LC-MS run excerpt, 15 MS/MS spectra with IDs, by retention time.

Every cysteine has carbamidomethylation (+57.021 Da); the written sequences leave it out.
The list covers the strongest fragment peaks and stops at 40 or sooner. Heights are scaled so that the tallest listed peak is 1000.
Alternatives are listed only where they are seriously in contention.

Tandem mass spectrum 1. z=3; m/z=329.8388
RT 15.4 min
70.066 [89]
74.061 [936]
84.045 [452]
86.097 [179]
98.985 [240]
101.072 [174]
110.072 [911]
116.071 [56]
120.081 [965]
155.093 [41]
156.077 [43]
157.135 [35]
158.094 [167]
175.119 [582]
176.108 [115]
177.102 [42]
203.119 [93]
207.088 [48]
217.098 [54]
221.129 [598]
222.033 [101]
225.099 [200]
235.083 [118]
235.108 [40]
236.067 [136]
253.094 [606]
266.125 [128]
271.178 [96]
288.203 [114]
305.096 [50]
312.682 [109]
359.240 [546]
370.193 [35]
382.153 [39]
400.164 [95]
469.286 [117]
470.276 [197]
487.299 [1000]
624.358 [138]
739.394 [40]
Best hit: TFDHQALR (high, 99%)
Fragment ions: [(74.061, "a1"), (84.045, "imm. Q-NH3"), (86.097, "imm. L/I"), (101.072, "imm. Q"), (110.072, "imm. H"), (120.081, "imm. F"), (158.094, "y1-NH3"), (175.119, "y1"), (221.129, "a2"), (225.099, "DH-CO internal"), (253.094, "DH internal"), (266.125, "HQ internal"), (271.178, "y2-NH3"), (288.203, "y2"), (312.682, "y5++"), (359.240, "y3"), (370.193, "y6++"), (400.164, "FDH internal"), (469.286, "y4-H2O"), (470.276, "y4-NH3"), (487.299, "y4"), (624.358, "y5")]

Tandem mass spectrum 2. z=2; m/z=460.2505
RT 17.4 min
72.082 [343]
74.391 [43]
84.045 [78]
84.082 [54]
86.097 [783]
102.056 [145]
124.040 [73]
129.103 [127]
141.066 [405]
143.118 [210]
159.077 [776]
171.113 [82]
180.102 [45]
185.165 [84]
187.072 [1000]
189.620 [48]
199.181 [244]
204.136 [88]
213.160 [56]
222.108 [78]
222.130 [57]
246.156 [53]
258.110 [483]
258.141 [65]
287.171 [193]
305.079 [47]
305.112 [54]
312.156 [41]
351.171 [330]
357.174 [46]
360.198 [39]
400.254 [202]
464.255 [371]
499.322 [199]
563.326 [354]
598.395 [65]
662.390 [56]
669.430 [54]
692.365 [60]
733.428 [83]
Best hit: GEAVVLM(ox)GK (high, 99%)
Fragment ions: [(72.082, "imm. V"), (84.045, "imm. E-H2O"), (84.082, "imm. K-NH3"), (86.097, "imm. L/I"), (102.056, "imm. E"), (129.103, "y1-H2O"), (143.118, "AV-CO internal"), (159.077, "a2"), (171.113, "AV internal"), (185.165, "VL-CO internal"), (187.072, "b2"), (204.136, "y2"), (213.160, "VL internal"), (258.110, "b3"), (287.171, "y3-CH4SO"), (351.171, "y3"), (357.174, "b4"), (360.198, "VLM(ox) internal"), (400.254, "y4-CH4SO"), (464.255, "y4"), (499.322, "y5-CH4SO"), (563.326, "y5"), (598.395, "y6-CH4SO"), (662.390, "y6"), (669.430, "y7-CH4SO"), (733.428, "y7")]

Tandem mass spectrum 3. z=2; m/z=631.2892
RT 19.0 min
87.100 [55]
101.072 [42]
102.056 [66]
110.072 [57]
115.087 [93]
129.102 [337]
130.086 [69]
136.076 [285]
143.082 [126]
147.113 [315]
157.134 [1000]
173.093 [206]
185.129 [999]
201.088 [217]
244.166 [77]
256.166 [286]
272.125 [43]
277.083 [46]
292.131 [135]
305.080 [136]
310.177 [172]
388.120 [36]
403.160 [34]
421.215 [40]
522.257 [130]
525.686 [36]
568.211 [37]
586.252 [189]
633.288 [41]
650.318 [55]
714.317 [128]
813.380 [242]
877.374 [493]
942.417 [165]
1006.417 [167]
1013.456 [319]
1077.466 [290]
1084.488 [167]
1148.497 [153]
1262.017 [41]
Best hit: LAAEYQM(ox)EYK (fairly high, 90%)
Fragment ions: [(101.072, "imm. Q"), (102.056, "imm. E"), (115.087, "AA-CO internal"), (129.102, "y1-H2O"), (130.086, "y1-NH3"), (136.076, "imm. Y"), (143.082, "AA internal"), (147.113, "y1"), (157.134, "a2"), (173.093, "AE-CO internal"), (185.129, "b2"), (201.088, "AE internal"), (256.166, "b3"), (272.125, "AAE internal"), (292.131, "YQ internal"), (310.177, "y2"), (421.215, "y3-H2O"), (522.257, "y4-CH4SO"), (568.211, "EYQM(ox) internal"), (586.252, "y4"), (650.318, "y5-CH4SO"), (714.317, "y5"), (813.380, "y6-CH4SO"), (877.374, "y6"), (942.417, "y7-CH4SO"), (1006.417, "y7"), (1013.456, "y8-CH4SO"), (1077.466, "y8"), (1148.497, "y9")]

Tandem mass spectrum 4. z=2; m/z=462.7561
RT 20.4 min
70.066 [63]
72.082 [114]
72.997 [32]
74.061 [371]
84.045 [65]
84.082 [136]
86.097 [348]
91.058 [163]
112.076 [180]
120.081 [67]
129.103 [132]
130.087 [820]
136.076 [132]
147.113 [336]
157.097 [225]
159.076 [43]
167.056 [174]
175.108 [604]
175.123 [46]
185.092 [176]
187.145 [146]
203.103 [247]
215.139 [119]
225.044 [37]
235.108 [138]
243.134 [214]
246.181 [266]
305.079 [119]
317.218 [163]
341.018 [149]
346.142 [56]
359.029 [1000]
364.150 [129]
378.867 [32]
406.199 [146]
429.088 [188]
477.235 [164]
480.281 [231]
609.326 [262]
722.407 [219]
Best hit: TTLEYAVK (high, 99%)
Fragment ions: [(72.082, "imm. V"), (74.061, "a1"), (84.045, "imm. E-H2O"), (84.082, "imm. K-NH3"), (86.097, "imm. L/I"), (129.103, "y1-H2O"), (130.087, "y1-NH3"), (136.076, "imm. Y"), (147.113, "y1"), (175.108, "a2"), (185.092, "b2-H2O"), (187.145, "TL-CO internal"), (203.103, "b2"), (215.139, "TL internal"), (235.108, "YA internal"), (243.134, "LE internal"), (246.181, "y2"), (317.218, "y3"), (346.142, "EYA-H2O internal"), (364.150, "EYA internal"), (406.199, "LEY internal"), (477.235, "LEYA internal"), (480.281, "y4"), (609.326, "y5"), (722.407, "y6")]

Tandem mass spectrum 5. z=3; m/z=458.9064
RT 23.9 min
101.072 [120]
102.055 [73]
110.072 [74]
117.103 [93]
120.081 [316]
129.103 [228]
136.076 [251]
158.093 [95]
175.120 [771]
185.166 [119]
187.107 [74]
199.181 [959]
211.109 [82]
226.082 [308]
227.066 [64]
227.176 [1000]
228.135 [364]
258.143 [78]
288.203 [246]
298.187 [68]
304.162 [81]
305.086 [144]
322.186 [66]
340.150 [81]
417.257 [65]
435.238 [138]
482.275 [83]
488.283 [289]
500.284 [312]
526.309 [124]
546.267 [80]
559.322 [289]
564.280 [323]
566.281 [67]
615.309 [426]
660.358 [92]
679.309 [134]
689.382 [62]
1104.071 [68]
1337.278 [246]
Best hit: LLVQNQDEM(ox)IR (high, 99%)
Fragment ions: [(101.072, "imm. Q"), (102.055, "imm. E"), (158.093, "y1-NH3"), (175.120, "y1"), (199.181, "a2"), (227.176, "b2"), (228.135, "VQ internal"), (288.203, "y2"), (435.238, "y3"), (500.284, "y4-CH4SO"), (546.267, "y4-H2O"), (564.280, "y4"), (615.309, "y5-CH4SO"), (679.309, "y5")]

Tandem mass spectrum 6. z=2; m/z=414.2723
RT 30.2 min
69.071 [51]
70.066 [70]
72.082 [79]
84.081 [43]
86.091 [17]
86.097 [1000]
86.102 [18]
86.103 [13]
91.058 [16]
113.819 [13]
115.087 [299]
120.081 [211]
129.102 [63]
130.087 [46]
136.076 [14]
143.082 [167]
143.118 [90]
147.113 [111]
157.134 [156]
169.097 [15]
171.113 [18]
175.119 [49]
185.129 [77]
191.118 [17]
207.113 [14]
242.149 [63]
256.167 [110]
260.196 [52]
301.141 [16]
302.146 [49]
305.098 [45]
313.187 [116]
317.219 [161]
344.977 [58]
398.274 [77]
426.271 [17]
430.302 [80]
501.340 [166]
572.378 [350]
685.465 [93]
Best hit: AAIAALGLK (high, 99%)
Fragment ions: [(84.081, "imm. K-NH3"), (86.097, "imm. L/I"), (115.087, "a2"), (129.102, "y1-H2O"), (130.087, "y1-NH3"), (143.082, "b2"), (143.118, "LG-CO internal"), (147.113, "y1"), (157.134, "AI-CO internal"), (171.113, "LG internal"), (185.129, "AI internal"), (242.149, "ALG internal"), (256.167, "b3"), (260.196, "y2"), (313.187, "AALG internal"), (317.219, "y3"), (430.302, "y4"), (501.340, "y5"), (572.378, "y6"), (685.465, "y7")]

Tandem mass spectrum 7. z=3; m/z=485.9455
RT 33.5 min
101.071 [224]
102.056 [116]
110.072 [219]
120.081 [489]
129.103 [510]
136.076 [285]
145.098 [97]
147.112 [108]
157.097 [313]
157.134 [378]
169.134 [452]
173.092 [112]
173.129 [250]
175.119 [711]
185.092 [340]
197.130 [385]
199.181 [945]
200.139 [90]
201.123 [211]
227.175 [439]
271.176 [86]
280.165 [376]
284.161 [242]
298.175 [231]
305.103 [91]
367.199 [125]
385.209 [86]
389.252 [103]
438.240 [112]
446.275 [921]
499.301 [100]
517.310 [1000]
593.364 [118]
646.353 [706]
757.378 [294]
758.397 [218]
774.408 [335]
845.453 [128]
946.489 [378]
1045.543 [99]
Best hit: ILSPVTAQEAGTIR (high, 99%)
Fragment ions: [(101.071, "imm. Q"), (102.056, "imm. E"), (145.098, "TA-CO internal"), (157.097, "SP-CO internal"), (169.134, "PV-CO internal"), (173.092, "TA internal"), (173.129, "LS-CO internal"), (175.119, "y1"), (185.092, "SP internal"), (197.130, "PV internal"), (199.181, "a2"), (201.123, "LS internal"), (227.175, "b2"), (271.176, "y2-NH3"), (280.165, "LSP-H2O internal"), (284.161, "SPV internal"), (298.175, "LSP internal"), (385.209, "SPVT internal"), (389.252, "y3"), (446.275, "y4"), (499.301, "y5-H2O"), (517.310, "y5"), (593.364, "b6-H2O"), (646.353, "y6"), (757.378, "y7-NH3"), (774.408, "y7"), (845.453, "y8"), (946.489, "y9")]

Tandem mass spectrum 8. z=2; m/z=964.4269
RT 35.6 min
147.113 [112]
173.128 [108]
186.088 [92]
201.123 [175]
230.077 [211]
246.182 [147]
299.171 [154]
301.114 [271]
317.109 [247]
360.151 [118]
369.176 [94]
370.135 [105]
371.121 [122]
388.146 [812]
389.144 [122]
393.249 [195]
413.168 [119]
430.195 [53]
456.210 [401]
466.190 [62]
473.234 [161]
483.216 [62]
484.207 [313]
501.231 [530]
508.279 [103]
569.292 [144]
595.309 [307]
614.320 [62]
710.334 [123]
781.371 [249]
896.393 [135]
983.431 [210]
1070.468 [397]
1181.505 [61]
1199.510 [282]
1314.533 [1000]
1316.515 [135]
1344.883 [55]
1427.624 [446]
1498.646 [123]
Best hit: ISDNAIDESSDADSDFVK (high, 99%)
Fragment ions: [(147.113, "y1"), (173.128, "a2"), (186.088, "NA internal"), (201.123, "b2"), (230.077, "DN internal"), (246.182, "y2"), (299.171, "NAI internal"), (301.114, "DNA internal"), (317.109, "SDN internal"), (388.146, "SDNA internal"), (393.249, "y3"), (413.168, "b4-NH3"), (430.195, "b4"), (473.234, "a5"), (483.216, "b5-H2O"), (484.207, "b5-NH3"), (501.231, "b5"), (508.279, "y4"), (595.309, "y5"), (614.320, "b6"), (710.334, "y6"), (781.371, "y7"), (896.393, "y8"), (983.431, "y9"), (1070.468, "y10"), (1181.505, "y11-H2O"), (1199.510, "y11"), (1314.533, "y12"), (1316.515, "b13-NH3"), (1427.624, "y13"), (1498.646, "y14")]

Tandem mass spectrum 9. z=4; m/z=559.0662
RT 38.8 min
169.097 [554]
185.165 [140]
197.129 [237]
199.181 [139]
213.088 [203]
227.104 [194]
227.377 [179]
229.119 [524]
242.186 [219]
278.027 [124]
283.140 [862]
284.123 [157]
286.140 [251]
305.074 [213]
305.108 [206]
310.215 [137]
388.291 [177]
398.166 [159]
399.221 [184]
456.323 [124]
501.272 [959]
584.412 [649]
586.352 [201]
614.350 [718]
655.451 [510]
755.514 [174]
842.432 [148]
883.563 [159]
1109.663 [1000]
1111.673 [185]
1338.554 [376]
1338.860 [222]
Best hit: SKDAVIIDPANPEEVAPVLKK (fairly high, 90%)
Fragment ions: [(169.097, "PA internal"), (197.129, "PV internal"), (213.088, "DP internal"), (227.104, "PE internal"), (229.119, "ID internal"), (242.186, "LK internal"), (283.140, "PAN internal"), (284.123, "DPA internal"), (286.140, "DAV internal"), (310.215, "PVL internal"), (388.291, "y3"), (398.166, "DPAN internal"), (501.272, "b5"), (584.412, "y5"), (586.352, "a6"), (614.350, "b6"), (655.451, "y6"), (883.563, "y8"), (1109.663, "y10")]

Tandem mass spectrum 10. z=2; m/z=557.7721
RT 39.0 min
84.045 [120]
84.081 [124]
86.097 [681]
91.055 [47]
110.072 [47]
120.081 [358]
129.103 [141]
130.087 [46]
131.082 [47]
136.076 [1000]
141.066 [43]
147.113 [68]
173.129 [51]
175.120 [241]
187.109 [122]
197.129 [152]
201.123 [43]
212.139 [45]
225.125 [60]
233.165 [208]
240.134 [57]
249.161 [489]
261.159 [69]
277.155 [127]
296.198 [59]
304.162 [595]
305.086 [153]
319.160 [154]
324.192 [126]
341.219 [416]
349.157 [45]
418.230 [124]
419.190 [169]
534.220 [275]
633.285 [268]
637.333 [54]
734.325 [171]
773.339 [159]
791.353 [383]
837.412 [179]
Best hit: (pyro)-QLVGTVDDER (high, 99%)
Fragment ions: [(84.045, "a1"), (86.097, "imm. L/I"), (173.129, "TV-CO internal"), (175.120, "y1"), (197.129, "a2"), (201.123, "TV internal"), (225.125, "b2"), (296.198, "a3"), (304.162, "y2"), (324.192, "b3"), (419.190, "y3"), (534.220, "y4"), (633.285, "y5"), (734.325, "y6"), (773.339, "y7-H2O"), (791.353, "y7")]

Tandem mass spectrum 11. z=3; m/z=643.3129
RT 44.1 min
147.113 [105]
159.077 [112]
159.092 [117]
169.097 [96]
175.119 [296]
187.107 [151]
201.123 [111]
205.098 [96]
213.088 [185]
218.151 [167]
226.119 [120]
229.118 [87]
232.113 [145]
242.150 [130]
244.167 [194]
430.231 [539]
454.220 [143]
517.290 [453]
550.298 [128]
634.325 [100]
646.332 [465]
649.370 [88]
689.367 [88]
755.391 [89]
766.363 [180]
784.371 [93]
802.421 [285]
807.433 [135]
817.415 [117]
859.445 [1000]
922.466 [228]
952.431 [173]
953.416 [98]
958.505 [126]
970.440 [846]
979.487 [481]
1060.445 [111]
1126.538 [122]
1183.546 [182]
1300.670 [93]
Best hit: EGDAKPDEFAIIPDPDAK (fairly high, 90%)
Fragment ions: [(147.113, "y1"), (159.077, "a2"), (201.123, "y2-NH3"), (218.151, "y2"), (430.231, "y4"), (755.391, "y7"), (1060.445, "b10")]
Looks chimeric with: EWRPTNADVGGVEGWVR (3+, m/z 643.32): y1 175.119, y4 517.290, y5 646.332, b6 784.371, y7 802.421, y8 859.445, y9 958.505, b8 970.440, b11 1183.546

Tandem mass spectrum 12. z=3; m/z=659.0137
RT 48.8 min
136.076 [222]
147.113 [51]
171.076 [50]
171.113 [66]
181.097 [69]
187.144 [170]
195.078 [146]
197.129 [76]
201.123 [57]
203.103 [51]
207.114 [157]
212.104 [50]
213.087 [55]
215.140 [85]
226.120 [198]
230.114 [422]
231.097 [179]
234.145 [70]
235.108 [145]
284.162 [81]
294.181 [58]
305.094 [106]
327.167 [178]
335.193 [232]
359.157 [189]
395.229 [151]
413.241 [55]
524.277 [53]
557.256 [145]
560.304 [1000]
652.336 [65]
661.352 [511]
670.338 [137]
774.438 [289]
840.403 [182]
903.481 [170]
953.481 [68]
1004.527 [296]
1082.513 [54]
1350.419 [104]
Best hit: TQEPTITSITELTPQTSK (high, 99%)
Fragment ions: [(147.113, "y1"), (187.144, "TI-CO internal"), (197.129, "TI-H2O internal"), (201.123, "SI internal"), (203.103, "TE-CO internal"), (212.104, "b2-H2O"), (213.087, "b2-NH3"), (215.140, "TI internal"), (226.120, "PQ internal"), (230.114, "b2"), (231.097, "TE internal"), (234.145, "y2"), (327.167, "TPQ internal"), (335.193, "y3"), (359.157, "b3"), (413.241, "PTIT internal"), (557.256, "b5"), (560.304, "y5"), (652.336, "b6-H2O"), (661.352, "y6"), (670.338, "b6"), (774.438, "y7"), (840.403, "b8-H2O"), (903.481, "y8"), (1004.527, "y9")]

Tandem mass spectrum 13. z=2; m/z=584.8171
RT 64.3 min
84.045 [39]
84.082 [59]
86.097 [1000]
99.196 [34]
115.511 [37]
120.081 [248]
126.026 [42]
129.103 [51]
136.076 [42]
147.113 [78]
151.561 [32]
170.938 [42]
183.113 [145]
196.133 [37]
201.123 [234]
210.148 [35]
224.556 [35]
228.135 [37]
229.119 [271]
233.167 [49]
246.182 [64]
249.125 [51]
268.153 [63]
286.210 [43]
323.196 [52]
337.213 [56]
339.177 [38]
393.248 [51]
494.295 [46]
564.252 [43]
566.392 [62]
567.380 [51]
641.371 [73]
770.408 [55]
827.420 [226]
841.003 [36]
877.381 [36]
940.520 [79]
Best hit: LDLGEFTFVK (high, 99%)
Fragment ions: [(84.045, "imm. E-H2O"), (84.082, "imm. K-NH3"), (86.097, "imm. L/I"), (120.081, "imm. F"), (129.103, "y1-H2O"), (147.113, "y1"), (201.123, "a2"), (229.119, "b2"), (246.182, "y2"), (249.125, "FT internal"), (393.248, "y3"), (494.295, "y4"), (641.371, "y5"), (770.408, "y6"), (827.420, "y7"), (940.520, "y8")]

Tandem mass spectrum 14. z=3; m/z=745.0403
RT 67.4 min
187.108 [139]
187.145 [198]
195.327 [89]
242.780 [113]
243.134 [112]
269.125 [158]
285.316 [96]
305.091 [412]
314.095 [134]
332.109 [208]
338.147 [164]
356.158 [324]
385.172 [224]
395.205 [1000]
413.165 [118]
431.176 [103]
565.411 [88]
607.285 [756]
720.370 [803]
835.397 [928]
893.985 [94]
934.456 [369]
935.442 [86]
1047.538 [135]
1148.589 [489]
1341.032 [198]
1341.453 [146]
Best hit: ESDVLSPGNSVTLVDLPDYGR (fairly high, 90%)
Fragment ions: [(187.108, "SV internal"), (269.125, "PGN internal"), (314.095, "b3-H2O"), (332.109, "b3"), (356.158, "SPGN internal"), (395.205, "y3"), (413.165, "b4-H2O"), (431.176, "b4"), (607.285, "y5"), (720.370, "y6"), (835.397, "y7"), (934.456, "y8"), (1047.538, "y9"), (1148.589, "y10")]

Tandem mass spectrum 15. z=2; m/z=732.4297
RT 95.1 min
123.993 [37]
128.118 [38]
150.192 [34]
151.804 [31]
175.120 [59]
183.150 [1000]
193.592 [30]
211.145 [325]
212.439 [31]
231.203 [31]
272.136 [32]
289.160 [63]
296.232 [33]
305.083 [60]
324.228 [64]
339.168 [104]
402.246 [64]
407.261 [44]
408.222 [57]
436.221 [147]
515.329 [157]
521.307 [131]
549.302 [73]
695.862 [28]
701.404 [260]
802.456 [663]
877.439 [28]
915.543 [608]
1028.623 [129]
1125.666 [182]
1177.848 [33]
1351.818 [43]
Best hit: (pyro)-QNLPIITWLLNR (fairly high, 90%)
Fragment ions: [(175.120, "y1"), (183.150, "LP-CO internal"), (211.145, "LP internal"), (272.136, "y2-NH3"), (289.160, "y2"), (324.228, "LPI internal"), (339.168, "b3"), (402.246, "y3"), (408.222, "a4"), (436.221, "b4"), (515.329, "y4"), (521.307, "a5"), (549.302, "b5"), (701.404, "y5"), (802.456, "y6"), (915.543, "y7"), (1028.623, "y8"), (1125.666, "y9")]

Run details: The sample comes from Sordaria macrospora. Conditions of this sample: genotype: wild type; medium: SWG medium. Proteolysis: trypsin. How were the spectra acquired? On Q Exactive HF, using HCD.